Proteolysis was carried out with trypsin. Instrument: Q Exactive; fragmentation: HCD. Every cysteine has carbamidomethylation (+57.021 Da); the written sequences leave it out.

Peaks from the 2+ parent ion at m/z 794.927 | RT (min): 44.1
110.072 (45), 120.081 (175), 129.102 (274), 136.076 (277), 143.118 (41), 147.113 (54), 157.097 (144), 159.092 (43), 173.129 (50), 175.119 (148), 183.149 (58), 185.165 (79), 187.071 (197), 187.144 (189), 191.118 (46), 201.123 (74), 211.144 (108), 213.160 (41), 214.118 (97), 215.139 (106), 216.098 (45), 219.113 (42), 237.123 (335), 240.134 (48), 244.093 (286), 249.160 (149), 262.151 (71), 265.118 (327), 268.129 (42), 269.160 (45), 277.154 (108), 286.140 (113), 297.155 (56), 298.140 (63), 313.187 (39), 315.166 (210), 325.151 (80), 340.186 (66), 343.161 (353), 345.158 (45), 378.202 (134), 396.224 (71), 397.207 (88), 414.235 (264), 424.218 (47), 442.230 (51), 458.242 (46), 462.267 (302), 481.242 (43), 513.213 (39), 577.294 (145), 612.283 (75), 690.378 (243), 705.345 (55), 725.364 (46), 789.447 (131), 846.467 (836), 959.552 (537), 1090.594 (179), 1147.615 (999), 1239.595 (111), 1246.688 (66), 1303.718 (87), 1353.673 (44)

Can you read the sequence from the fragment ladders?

The precursor appears at m/z 794.927 with charge 2+; its neutral mass is 1587.839 Da.

We read the y series from the C-terminus, starting from water plus a proton (19.018):
y1 175.119: +156.101 = R
y2 262.151: +87.032 = S
y4 462.267: +200.116 = possibly L/I + S, or T + V
y5 577.294: +115.027 = D
y6 690.378: +113.084 = L/I
y7 789.447: +99.069 = V
y8 846.467: +57.020 = G
y9 959.552: +113.085 = L/I
y10 1090.594: +131.042 = M
y11 1147.615: +57.021 = G
y12 1246.688: +99.073 = V
The gap from the last y ion to the whole peptide (MH+) is 342.16, which corresponds to an unread stretch

Series: b; read from: N-terminus; start: a proton (1.007):
b(n) 157.097: +156.090 = possibly R, or G + V
b(n) 286.140: +129.043 = E
b(n) 343.161: +57.021 = G
b(n) 442.230: +99.069 = V

These singly charged ions give only part of the sequence: {156.090}EGVGMLGVLD{200.116}SR. L = Leu or Ile.

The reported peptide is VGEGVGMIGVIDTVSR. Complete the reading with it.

156.090: VG, 156.090 by calculation
200.116: TV, 200.116 by calculation
The whole peptide comes to 1587.829 Da, against 1587.839 measured.

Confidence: confident
Annotated peaks: 175.119 [y1 +R], 262.151 [y2 +S], 462.267 [y4 +TV], 577.294 [y5 +D], 690.378 [y6 +I], 789.447 [y7 +V], 846.467 [y8 +G], 959.552 [y9 +I], 1090.594 [y10 +M], 1147.615 [y11 +G], 1246.688 [y12 +V], 157.097 [b2 +VG], 286.140 [b3 +E], 343.161 [b4 +G], 442.230 [b5 +V], 268.129 [b3-H2O], 325.151 [b4-H2O], 424.218 [b5-H2O], 481.242 [b6-H2O], 612.283 [b7-H2O], 725.364 [b8-H2O], 129.102 [a2], 315.166 [a4], 414.235 [a5], 173.129 [internal-TV-CO], 185.165 [internal-VI-CO], 187.071 [internal-GE], 201.123 [internal-TV], 213.160 [internal-VI], 214.118 [internal-GVG], 244.093 [internal-GEG], 345.158 [internal-GVGM]